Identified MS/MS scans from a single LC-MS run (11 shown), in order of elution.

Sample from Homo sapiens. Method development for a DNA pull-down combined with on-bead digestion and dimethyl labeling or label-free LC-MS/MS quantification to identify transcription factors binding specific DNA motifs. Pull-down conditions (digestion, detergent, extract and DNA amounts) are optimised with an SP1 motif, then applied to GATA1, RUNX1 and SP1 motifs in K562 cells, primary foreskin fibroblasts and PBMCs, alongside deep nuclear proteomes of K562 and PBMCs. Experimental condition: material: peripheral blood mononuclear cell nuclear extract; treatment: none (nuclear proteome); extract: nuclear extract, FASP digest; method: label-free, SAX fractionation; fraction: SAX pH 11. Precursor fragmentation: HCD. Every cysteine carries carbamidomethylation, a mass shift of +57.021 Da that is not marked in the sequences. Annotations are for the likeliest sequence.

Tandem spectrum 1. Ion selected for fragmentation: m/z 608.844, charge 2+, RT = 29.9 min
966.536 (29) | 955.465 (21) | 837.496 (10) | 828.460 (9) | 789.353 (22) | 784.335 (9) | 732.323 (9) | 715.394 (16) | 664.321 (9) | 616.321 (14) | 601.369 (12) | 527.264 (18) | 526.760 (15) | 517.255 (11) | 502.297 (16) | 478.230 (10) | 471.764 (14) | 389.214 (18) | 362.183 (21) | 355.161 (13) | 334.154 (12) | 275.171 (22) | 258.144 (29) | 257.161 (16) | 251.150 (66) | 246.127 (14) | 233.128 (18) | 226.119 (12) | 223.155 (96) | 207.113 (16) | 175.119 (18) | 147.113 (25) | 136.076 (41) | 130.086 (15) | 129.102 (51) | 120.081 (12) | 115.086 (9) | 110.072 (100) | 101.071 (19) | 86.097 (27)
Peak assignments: 86.097 = Imm-L/I, 101.071 = Imm-Q, 110.072 = Imm-H, 129.102 = y1-H2O, 130.086 = y1-NH3, 147.113 = y1, 223.155 = a2, 251.150 = b2, 257.161 = y2-H2O, 258.144 = y2-NH3, 275.171 = y2, 362.183 = b3-H2O, 389.214 = y3, 471.764 = b8²⁺, 502.297 = y4, 517.255 = b4, 601.369 = y5, 616.321 = b5, 715.394 = b6, 837.496 = y7, 966.536 = y8
Call: HIEHVVLNQK
Chance of being right: 99%
Close rivals: none found
Taxon: Homo sapiens

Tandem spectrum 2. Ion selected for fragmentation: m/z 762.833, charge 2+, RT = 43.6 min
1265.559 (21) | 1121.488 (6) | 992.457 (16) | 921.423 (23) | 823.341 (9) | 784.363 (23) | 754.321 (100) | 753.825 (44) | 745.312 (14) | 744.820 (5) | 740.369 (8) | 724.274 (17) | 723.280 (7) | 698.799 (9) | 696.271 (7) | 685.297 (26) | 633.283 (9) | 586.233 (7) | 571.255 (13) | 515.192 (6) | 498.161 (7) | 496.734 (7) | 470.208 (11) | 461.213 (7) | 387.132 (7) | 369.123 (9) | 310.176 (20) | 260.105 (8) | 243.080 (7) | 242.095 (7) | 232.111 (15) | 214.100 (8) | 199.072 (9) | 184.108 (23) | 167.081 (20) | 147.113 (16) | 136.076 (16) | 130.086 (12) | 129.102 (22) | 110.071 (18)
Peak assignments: 110.071 = Imm-H, 129.102 = y1-H2O, 130.086 = y1-NH3, 136.076 = Imm-Y, 147.113 = y1, 232.111 = a2, 242.095 = b2-H2O, 243.080 = b2-NH3, 260.105 = b2, 310.176 = y2, 387.132 = b4-NH3, 461.213 = y7²⁺, 470.208 = y3, 496.734 = y8²⁺, 515.192 = b5-H2O, 571.255 = y4, 586.233 = b6-H2O, 633.283 = y11²⁺, 685.297 = y5, 698.799 = y12²⁺, 723.280 = b7-H2O, 724.274 = b7-NH3, 753.825 = p-H2O²⁺, 754.321 = p-NH3²⁺, 784.363 = y6, 823.341 = b8-NH3, 921.423 = y7, 992.457 = y8, 1121.488 = y9, 1265.559 = y11
Call: QMGSEAHVNTCYK
Chance of being right: 99%
Close rivals: none found
Taxon: Homo sapiens

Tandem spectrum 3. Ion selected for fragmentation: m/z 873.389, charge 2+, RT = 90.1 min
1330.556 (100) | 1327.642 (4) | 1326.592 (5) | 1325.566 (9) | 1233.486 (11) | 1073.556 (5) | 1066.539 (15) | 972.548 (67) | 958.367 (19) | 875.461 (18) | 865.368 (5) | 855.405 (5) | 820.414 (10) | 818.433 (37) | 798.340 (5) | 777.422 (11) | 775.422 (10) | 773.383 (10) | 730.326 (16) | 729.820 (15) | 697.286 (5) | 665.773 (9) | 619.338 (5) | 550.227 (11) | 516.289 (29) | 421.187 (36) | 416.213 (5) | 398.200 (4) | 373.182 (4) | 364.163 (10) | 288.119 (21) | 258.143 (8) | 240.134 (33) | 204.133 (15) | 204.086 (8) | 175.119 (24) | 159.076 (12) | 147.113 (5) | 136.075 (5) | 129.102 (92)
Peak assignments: 129.102 = y1-H2O, 147.113 = y1, 159.076 = b2, 204.133 = y2, 240.134 = int. EK-H2O, 258.143 = int. EK, 288.119 = b3, 364.163 = y3, 398.200 = b4-H2O, 416.213 = b4, 421.187 = y4, 550.227 = y5, 665.773 = y11²⁺, 697.286 = y6, 729.820 = y12²⁺, 730.326 = y12²⁺+i, 798.340 = y7, 958.367 = y8, 1233.486 = y10, 1325.566 = b11, 1330.556 = y11
Call: TGEKPFQCTFEGCGK
Chance of being right: 99%
Close rivals: none found

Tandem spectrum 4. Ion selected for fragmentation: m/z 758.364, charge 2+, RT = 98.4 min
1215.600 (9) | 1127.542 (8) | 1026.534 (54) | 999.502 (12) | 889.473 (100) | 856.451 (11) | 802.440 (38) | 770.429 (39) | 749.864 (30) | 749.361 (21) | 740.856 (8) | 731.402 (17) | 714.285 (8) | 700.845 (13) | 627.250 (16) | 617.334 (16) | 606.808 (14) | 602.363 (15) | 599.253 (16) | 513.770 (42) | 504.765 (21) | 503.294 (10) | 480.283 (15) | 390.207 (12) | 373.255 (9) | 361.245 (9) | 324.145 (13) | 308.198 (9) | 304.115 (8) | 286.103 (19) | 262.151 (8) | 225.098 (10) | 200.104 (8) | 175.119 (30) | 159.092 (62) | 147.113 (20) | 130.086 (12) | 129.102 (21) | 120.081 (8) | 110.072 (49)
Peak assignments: 110.072 = Imm-H, 159.092 = Imm-W, 175.119 = y1, 225.098 = int. HS, 262.151 = y2, 286.103 = b3-H2O, 304.115 = b3, 324.145 = int. WH, 390.207 = y3, 503.294 = y4, 504.765 = y9-H2O²⁺, 513.770 = y9²⁺, 599.253 = a5, 602.363 = y5, 606.808 = y10²⁺, 627.250 = b5, 700.845 = y12²⁺, 714.285 = b6, 731.402 = y6, 749.361 = p-H2O²⁺, 749.864 = p-H2O²⁺+i, 802.440 = y7, 889.473 = y8, 1026.534 = y9
Call: DSTWHSAEVIQSR
Chance of being right: 99%
Close rivals: none found
Taxon: Homo sapiens

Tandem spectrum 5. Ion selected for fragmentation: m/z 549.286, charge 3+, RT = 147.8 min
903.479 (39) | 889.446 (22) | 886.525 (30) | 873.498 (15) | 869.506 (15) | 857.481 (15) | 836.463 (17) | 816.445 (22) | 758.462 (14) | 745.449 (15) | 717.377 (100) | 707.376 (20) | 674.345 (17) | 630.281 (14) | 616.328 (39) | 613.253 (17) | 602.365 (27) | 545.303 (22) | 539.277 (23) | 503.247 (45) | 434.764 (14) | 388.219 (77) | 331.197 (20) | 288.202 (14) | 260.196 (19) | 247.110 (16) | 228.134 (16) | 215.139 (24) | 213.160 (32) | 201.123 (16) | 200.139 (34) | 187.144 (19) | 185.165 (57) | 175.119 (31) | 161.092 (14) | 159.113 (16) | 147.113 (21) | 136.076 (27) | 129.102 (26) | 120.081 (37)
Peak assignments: 129.102 = y1-H2O, 147.113 = y1, 161.092 = a2, 331.197 = y3, 388.219 = y4, 503.247 = y5, 613.253 = b8-NH3, 616.328 = y6, 630.281 = b8, 717.377 = y7, 816.445 = y8, 903.479 = y9
Call: TSNAGAGALSVTIDGPSK
Chance of being right: 99%
Close rivals: none found
Taxon: Homo sapiens

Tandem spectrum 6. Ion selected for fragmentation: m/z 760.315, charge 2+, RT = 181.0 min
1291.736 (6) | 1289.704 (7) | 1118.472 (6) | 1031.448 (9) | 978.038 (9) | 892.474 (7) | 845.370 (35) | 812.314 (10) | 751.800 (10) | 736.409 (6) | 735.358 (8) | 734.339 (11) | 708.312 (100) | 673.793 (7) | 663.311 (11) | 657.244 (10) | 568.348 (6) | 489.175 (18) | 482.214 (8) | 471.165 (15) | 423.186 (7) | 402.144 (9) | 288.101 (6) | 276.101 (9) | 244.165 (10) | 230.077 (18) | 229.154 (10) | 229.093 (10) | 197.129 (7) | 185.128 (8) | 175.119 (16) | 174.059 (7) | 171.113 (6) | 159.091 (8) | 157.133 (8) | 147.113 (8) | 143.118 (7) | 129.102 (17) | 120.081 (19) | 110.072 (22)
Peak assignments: 110.072 = Imm-H, 120.081 = Imm-F, 159.091 = Imm-W, 174.059 = b1, 175.119 = y1, 229.093 = int. NN, 288.101 = b2, 402.144 = b3, 423.186 = y6²⁺, 471.165 = b4-H2O, 482.214 = y3, 489.175 = b4, 657.244 = b5-H2O, 673.793 = y10²⁺, 708.312 = y5, 751.800 = p-NH3²⁺, 812.314 = b6, 845.370 = y6, 1031.448 = y7, 1118.472 = y8
Call: [Acetyl]-MNNSWHPECFR
Chance of being right: 99%
Close rivals: none found
Taxon: Homo sapiens

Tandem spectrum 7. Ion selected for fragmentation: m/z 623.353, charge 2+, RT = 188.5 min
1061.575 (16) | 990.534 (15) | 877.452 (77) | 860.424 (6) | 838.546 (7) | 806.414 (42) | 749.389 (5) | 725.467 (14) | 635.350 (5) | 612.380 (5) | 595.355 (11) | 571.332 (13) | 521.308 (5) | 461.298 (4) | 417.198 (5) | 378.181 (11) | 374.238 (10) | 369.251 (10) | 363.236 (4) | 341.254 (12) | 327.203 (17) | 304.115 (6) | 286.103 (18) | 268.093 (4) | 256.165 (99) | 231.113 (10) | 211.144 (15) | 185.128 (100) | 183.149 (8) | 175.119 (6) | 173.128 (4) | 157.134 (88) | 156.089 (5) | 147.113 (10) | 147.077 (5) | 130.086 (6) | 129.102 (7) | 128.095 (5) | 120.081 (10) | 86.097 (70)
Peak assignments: 86.097 = Imm-L/I, 120.081 = Imm-F, 129.102 = y1-H2O, 130.086 = y1-NH3, 147.113 = y1, 157.134 = a2, 185.128 = b2, 256.165 = b3, 341.254 = a4, 369.251 = b4, 374.238 = y3, 521.308 = y4, 635.350 = y5, 749.389 = y6, 806.414 = y7, 860.424 = y8-NH3, 877.452 = y8, 990.534 = y9, 1061.575 = y10
Call: ALAIAGNNFNLK
Chance of being right: 99%
Close rivals: none found
Taxon: Homo sapiens

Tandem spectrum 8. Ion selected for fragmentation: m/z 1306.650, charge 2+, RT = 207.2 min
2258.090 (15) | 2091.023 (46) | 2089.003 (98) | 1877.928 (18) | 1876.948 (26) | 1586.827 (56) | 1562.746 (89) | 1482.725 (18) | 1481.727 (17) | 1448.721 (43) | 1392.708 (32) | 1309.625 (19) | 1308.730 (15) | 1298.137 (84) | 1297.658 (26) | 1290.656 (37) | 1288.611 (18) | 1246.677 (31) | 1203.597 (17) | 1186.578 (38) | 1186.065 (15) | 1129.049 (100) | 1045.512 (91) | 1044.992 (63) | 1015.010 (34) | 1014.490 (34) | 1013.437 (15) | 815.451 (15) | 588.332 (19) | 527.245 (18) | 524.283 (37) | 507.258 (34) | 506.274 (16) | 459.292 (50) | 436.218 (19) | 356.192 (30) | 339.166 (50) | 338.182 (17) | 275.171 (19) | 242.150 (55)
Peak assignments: 242.150 = b2, 275.171 = y2, 338.182 = b3-H2O, 339.166 = b3-NH3, 356.192 = b3, 436.218 = b4-NH3, 459.292 = y4, 506.274 = b5-H2O, 507.258 = b5-NH3, 524.283 = b5, 527.245 = int. PDGSAV, 588.332 = y5, 815.451 = y7, 1044.992 = y21²⁺, 1129.049 = y23²⁺, 1186.065 = y24²⁺, 1186.578 = y11-NH3, 1290.656 = y12, 1297.658 = p-H2O²⁺, 1298.137 = p-NH3²⁺, 1448.721 = y14, 1562.746 = y15, 1876.948 = y19, 2089.003 = y21
Call: QLNPAPDGSAVNGTSSAETNLEALQK
Chance of being right: 90%
Close rivals: none found
Taxon: Homo sapiens

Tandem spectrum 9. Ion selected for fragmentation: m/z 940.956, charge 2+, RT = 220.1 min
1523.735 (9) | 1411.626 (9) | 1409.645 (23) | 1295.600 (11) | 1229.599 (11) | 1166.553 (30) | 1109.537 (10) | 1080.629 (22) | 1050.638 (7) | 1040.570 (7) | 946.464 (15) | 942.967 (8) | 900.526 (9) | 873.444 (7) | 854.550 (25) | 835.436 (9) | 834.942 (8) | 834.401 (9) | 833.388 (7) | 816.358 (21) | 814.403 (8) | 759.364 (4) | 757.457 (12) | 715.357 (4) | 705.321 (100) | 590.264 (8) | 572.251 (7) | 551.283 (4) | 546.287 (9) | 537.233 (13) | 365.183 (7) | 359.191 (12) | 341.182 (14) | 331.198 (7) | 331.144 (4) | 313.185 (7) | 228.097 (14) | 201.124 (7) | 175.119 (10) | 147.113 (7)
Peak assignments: 147.113 = y1, 201.124 = int. SL, 228.097 = b3-H2O, 331.198 = a4, 341.182 = b4-H2O, 359.191 = b4, 365.183 = y3, 537.233 = y5, 590.264 = y6-H2O, 705.321 = y7, 715.357 = b7, 816.358 = y8-NH3, 833.388 = y8, 946.464 = y9, 1109.537 = y10, 1166.553 = y11, 1295.600 = y12, 1409.645 = y13
Call: ASSLLNEGYLQPAGDMSK
Chance of being right: 99%
Close rivals: none found
Taxon: Homo sapiens

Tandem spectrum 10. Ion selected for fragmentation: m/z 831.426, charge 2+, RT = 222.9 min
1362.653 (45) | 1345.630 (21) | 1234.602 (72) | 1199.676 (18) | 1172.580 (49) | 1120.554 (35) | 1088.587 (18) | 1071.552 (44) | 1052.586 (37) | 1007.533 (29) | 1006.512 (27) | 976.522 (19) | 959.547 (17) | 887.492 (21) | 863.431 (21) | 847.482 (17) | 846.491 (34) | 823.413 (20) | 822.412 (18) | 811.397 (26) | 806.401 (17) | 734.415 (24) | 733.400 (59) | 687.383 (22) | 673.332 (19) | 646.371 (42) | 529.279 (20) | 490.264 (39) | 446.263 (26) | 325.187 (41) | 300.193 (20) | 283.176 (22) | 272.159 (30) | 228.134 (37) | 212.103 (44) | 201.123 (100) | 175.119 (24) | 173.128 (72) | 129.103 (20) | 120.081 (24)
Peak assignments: 120.081 = Imm-F, 173.128 = a2, 201.123 = b2, 212.103 = int. PN, 228.134 = int. VQ, 300.193 = b3, 325.187 = int. PNI, 490.264 = y4, 646.371 = y5, 733.400 = y6, 822.412 = p-H2O²⁺, 846.491 = y7, 1006.512 = y8, 1120.554 = y9, 1172.580 = b10, 1234.602 = y10, 1345.630 = y11-NH3, 1362.653 = y11
Call: SLVQNNCLSRPNIF
Chance of being right: 99%
Close rivals: none found
Taxon: Homo sapiens

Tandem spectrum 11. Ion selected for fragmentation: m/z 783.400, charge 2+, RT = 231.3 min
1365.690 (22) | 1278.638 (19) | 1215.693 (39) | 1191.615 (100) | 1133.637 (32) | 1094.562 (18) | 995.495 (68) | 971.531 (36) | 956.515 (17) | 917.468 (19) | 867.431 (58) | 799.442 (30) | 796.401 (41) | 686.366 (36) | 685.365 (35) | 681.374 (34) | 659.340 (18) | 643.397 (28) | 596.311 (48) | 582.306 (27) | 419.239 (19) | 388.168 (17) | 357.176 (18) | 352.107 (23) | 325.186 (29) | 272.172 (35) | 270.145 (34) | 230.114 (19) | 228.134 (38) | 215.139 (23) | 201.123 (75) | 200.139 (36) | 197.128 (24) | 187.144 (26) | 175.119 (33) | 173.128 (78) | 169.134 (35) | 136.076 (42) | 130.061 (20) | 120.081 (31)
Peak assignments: 120.081 = Imm-F, 136.076 = Imm-Y, 169.134 = int. PV-CO, 173.128 = a2, 175.119 = y1, 197.128 = int. PV, 200.139 = int. VQ-CO, 201.123 = b2, 228.134 = int. VQ, 270.145 = b3-H2O, 272.172 = y2, 325.186 = int. PVQ, 357.176 = b4-H2O, 419.239 = y3, 582.306 = y4, 596.311 = y10²⁺, 681.374 = y5, 796.401 = y6, 867.431 = y7, 995.495 = y8, 1094.562 = y9, 1191.615 = y10, 1278.638 = y11, 1365.690 = y12
Call: SLSSPVQADVYFPR
Chance of being right: 99%
Close rivals: none found
Taxon: Homo sapiens